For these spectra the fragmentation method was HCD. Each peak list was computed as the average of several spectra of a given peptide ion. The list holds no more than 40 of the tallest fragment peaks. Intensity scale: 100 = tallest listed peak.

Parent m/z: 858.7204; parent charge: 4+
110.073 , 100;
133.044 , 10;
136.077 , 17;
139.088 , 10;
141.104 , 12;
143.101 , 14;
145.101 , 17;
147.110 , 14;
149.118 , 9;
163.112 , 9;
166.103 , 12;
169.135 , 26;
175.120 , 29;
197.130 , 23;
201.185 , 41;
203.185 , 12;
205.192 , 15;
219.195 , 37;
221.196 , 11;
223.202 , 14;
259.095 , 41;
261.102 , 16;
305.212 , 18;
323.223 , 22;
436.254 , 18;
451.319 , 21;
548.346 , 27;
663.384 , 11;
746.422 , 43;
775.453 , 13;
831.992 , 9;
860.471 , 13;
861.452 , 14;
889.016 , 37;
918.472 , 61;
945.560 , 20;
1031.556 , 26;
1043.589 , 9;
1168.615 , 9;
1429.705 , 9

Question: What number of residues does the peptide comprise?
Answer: A total of 26 residues.

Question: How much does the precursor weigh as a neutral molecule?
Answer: 3430.852 Da [(m/z − 1.00728) × 4].

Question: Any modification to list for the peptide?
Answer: Yes, the peptide bears an iTRAQ 8-plex tag on the N-terminus, an iTRAQ 8-plex tag on K4, carbamidomethylation on C14 and deamidation on N18.

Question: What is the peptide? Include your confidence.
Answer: [+304.2054]-MLNK[+304.2054]PVEELNIITC[+57.0215]HLGN[+0.9840]GGSVSAIR 99%

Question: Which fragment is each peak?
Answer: 110.073 = imm. H | 918.472 = y_10 | 746.422 = y_8 | 259.095 = internal EE | 889.016 = b_10++ | 175.120 = y_1 | 548.346 = b_4++ | 1031.556 = y_11 | 169.135 = internal PV-CO | 197.130 = internal PV | 945.560 = b_11++ | 305.212 = cleaved tag | 436.254 = b_1 | 861.452 = y_9 | 775.453 = b_8++ | 663.384 = b_3 | 133.044 = imm. C(cam) | 1429.705 = y_14 | 1168.615 = y_12 | 831.992 = b_9++

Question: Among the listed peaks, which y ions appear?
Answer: y1, y8, y9, y10, y11, y12 and y14.

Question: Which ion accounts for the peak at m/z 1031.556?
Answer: The peak at m/z 1031.556 is the ion y_11, which here means the last 11 residues (LGNGGSVSAIR), charge 1+.

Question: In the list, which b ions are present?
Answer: b1, b3, b4, b8, b9, b10 and b11.